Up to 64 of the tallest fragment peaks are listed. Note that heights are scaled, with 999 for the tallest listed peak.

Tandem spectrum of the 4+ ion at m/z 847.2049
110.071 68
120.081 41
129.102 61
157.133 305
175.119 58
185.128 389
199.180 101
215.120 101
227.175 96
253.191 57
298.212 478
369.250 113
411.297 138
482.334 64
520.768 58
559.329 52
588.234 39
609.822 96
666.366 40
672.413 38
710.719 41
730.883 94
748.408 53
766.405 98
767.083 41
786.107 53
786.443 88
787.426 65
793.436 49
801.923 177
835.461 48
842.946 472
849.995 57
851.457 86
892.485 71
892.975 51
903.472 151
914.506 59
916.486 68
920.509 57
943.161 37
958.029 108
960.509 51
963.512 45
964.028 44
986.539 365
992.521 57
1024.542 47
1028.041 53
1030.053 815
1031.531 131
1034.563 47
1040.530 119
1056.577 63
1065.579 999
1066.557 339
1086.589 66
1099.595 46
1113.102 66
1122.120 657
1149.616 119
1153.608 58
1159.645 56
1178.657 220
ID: ALLNFGHTIGHGIEAAVPYGTILHGEAVALGMR 90%
Elemental formula: C153H241N43O42S; Calculated monoisotopic mass: 3384.7765 Da; Error: +4.1 ppm; Share of listed intensity explained: 34%; Backbone bonds with an ion: 13 of 32; From protein: 3-dehydroquinate synthase (aroB, B2URF8); Position in protein: 247-279; Observed mass: 3384.790 Da; Residues the ladder does not order: A1-L2, N4-F5, G6-G12, P18-I22, G25-M32
Explained peaks:
110.071 68 [imm H]
120.081 41 [imm F]
129.102 61 [?]
157.133 305 [a2+]
175.119 58 [y1+]
185.128 389 [b2+]
199.180 101 [?]
215.120 101 [?]
227.175 96 [?]
253.191 57 [?]
298.212 478 [b3+]
369.250 113 [?]
411.297 138 [?]
482.334 64 [?]
520.768 58 [y10++]
559.329 52 [b5+]
588.234 39 [?]
609.822 96 [b12++]
666.366 40 [b13++]
672.413 38 [?]
710.719 41 [?]
730.883 94 [b14++]
748.408 53 [?]
766.405 98 [b15++]
767.083 41 [?]
786.107 53 [?]
786.443 88 [?]
787.426 65 [?]
793.436 49 [?]
801.923 177 [b16++]
835.461 48 [?]
842.946 472 [y16++]
849.995 57 [?]
851.457 86 [b17++]
892.485 71 [y17++]
892.975 51 [?]
903.472 151 [y9+]
914.506 59 [?]
916.486 68 [?]
920.509 57 [?]
943.161 37 [y28+++]
958.029 108 [?]
960.509 51 [?]
963.512 45 [y19++]
964.028 44 [?]
986.539 365 [?]
992.521 57 [?]
1024.542 47 [?]
1028.041 53 [y20++]
1030.053 815 [?]
1031.531 131 [?]
1034.563 47 [?]
1040.530 119 [y10+]
1056.577 63 [?]
1065.579 999 [?]
1066.557 339 [?]
1086.589 66 [?]
1099.595 46 [?]
1113.102 66 [?]
1122.120 657 [?]
1149.616 119 [?]
1153.608 58 [y11+]
1159.645 56 [?]
1178.657 220 [?]
Further peaks fit a co-eluting peptide: AIILASGSELELALKAAEKTGEGIR, charge 3, m/z 847.48; its peaks: 411.297 is b4+, 482.334 is b5+, 960.509 is y9+, 1159.645 is y11+

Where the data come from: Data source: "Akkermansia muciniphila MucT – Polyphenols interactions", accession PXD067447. The analysed material came from Akkermansia muciniphila ATCC BAA-835. Sample details: strain: MucT (ATCC BAA-835); material: cells; medium: basal medium; treatment: vehicle control; time: 21 h. Protein digestion was performed with trypsin. Fragmentation was carried out by HCD, with Orbitrap Exploris 480 as the instrument.